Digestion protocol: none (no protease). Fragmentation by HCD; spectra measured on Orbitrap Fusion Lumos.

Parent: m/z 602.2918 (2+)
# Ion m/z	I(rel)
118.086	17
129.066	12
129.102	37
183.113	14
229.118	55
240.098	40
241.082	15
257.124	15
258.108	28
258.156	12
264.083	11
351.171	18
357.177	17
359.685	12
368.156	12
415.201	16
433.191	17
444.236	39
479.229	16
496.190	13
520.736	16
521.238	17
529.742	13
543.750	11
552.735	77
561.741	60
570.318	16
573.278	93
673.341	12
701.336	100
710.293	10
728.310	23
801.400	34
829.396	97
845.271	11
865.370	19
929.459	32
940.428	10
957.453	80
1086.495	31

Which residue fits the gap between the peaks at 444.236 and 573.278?
Gap 129.042: glutamate (E), residue mass 129.043.

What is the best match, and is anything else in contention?
RTWEQQQEV - 99%

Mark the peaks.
[(118.086, "y1"), (229.118, "y2-18"), (240.098, "int(EQ-18)"), (257.124, "int(QQ)"), (258.108, "int(EQ)"), (258.156, "b2"), (351.171, "b5^2+"), (357.177, "y3-18"), (415.201, "b6^2+"), (444.236, "b3"), (479.229, "b7^2+"), (543.750, "b8^2+"), (573.278, "b4"), (673.341, "a5"), (701.336, "b5"), (801.400, "a6"), (829.396, "b6"), (929.459, "a7"), (940.428, "b7-17"), (957.453, "b7"), (1086.495, "b8")]

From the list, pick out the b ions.
b2, b3, b4, b5, b6, b7 and b8.

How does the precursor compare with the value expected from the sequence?
From the calculated m/z, 602.2913, an error of +0.9 ppm follows.

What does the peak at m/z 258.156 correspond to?
You are looking at b2 at m/z 258.156, which corresponds to the first 2 residues (RT), charge 1+.

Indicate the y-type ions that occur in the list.
y1.